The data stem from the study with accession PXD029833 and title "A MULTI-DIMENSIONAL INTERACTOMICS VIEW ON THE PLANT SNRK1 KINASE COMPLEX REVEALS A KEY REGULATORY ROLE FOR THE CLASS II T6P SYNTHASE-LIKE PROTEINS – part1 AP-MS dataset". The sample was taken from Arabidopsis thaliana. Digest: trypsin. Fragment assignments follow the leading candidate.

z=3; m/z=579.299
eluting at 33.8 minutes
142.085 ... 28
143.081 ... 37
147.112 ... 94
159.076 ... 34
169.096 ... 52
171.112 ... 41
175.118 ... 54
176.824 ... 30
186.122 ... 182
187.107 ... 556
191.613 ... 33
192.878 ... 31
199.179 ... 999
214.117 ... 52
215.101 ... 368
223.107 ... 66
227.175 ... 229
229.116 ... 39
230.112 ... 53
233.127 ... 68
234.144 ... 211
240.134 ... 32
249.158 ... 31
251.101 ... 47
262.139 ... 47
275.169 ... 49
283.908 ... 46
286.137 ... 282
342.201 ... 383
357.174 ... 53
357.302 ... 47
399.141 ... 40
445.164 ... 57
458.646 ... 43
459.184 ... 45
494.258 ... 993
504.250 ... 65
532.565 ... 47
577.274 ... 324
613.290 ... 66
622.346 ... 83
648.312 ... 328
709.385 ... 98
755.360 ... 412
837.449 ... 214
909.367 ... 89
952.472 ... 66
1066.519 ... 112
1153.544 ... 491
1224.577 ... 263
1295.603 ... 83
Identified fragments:
147.112 y1
234.144 y2
494.258 y4
622.346 y5
709.385 y6
837.449 y7
952.472 y8
1066.519 y9
1153.544 y10
577.274 y10(2+)
1224.577 y11
1295.603 y12
648.312 y12(2+)
755.360 y14(2+)
227.175 b2
342.201 b3
199.179 a2
143.081 internal AA
159.076 internal AS
171.112 internal VA
187.107 internal DV-CO
215.101 internal DV
223.107 internal YS-CO
229.116 internal ID
230.112 internal AAS
251.101 internal YS
286.137 internal DVA
357.174 internal DVAA
445.164 internal SNDQ
Top hit: LIDVAASNDQSKPYSK
Probability correct: 0.99
Molecular formula: C75H122N20O27 | Calculated mass: 1734.8788 Da | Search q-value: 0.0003 | Observed mass: 1734.875 Da